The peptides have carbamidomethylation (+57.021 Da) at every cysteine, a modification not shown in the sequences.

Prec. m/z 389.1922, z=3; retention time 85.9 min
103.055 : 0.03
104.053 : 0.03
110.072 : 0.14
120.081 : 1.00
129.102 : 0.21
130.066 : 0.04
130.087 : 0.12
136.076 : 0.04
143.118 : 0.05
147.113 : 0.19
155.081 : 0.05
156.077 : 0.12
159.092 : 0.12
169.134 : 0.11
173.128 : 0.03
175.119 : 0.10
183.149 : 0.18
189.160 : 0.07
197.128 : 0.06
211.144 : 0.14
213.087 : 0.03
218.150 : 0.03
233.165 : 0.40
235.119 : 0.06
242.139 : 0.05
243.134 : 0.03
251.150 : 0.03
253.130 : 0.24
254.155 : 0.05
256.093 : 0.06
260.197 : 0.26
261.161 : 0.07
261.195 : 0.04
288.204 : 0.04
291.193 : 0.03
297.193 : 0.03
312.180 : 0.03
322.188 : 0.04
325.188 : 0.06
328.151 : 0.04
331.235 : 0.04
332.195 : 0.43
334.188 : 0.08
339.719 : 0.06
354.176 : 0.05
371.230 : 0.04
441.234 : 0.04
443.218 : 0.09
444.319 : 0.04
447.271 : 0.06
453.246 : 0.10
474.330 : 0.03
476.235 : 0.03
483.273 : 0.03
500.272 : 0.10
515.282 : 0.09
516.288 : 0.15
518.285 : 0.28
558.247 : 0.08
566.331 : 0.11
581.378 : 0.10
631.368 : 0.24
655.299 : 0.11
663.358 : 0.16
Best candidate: PGVAWPDMHR
Confidence: 0.90
Molecular formula: C52H76N16O13S | Bond coverage: 8 of 9 | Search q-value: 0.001 | Stretches of unproven order: P1-G2
What each peak is:
103.055 : 0.03 ?
104.053 : 0.03 immonium M
110.072 : 0.14 immonium H
120.081 : 1.00 ?
129.102 : 0.21 ?
130.066 : 0.04 ?
130.087 : 0.12 ?
136.076 : 0.04 ?
143.118 : 0.05 ?
147.113 : 0.19 ?
155.081 : 0.05 b2
156.077 : 0.12 ?
159.092 : 0.12 immonium W
169.134 : 0.11 ?
173.128 : 0.03 ?
175.119 : 0.10 y1
183.149 : 0.18 ?
189.160 : 0.07 ?
197.128 : 0.06 ?
211.144 : 0.14 ?
213.087 : 0.03 ?
218.150 : 0.03 ?
233.165 : 0.40 ?
235.119 : 0.06 ?
242.139 : 0.05 ?
243.134 : 0.03 ?
251.150 : 0.03 ?
253.130 : 0.24 ?
254.155 : 0.05 b3
256.093 : 0.06 ?
260.197 : 0.26 ?
261.161 : 0.07 ?
261.195 : 0.04 ?
288.204 : 0.04 ?
291.193 : 0.03 ?
297.193 : 0.03 a4
312.180 : 0.03 y2
322.188 : 0.04 ?
325.188 : 0.06 b4
328.151 : 0.04 y5²⁺
331.235 : 0.04 ?
332.195 : 0.43 ?
334.188 : 0.08 ?
339.719 : 0.06 ?
354.176 : 0.05 ?
371.230 : 0.04 ?
441.234 : 0.04 ?
443.218 : 0.09 y3
444.319 : 0.04 ?
447.271 : 0.06 ?
453.246 : 0.10 ?
474.330 : 0.03 ?
476.235 : 0.03 ?
483.273 : 0.03 ?
500.272 : 0.10 ?
515.282 : 0.09 ?
516.288 : 0.15 ?
518.285 : 0.28 ?
558.247 : 0.08 y4
566.331 : 0.11 ?
581.378 : 0.10 ?
631.368 : 0.24 ?
655.299 : 0.11 y5
663.358 : 0.16 ?

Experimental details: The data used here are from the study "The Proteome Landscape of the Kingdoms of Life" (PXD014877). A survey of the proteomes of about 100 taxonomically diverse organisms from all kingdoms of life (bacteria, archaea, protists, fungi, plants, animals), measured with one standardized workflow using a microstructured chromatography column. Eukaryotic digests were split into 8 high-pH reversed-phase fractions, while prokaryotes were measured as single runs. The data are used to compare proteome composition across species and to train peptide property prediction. The sample: organism: Gallus gallus; fraction: high-pH fraction 7. The protein sample was treated with trypsin for digestion. Spectra were acquired by HCD fragmentation; the instrument was Q Exactive.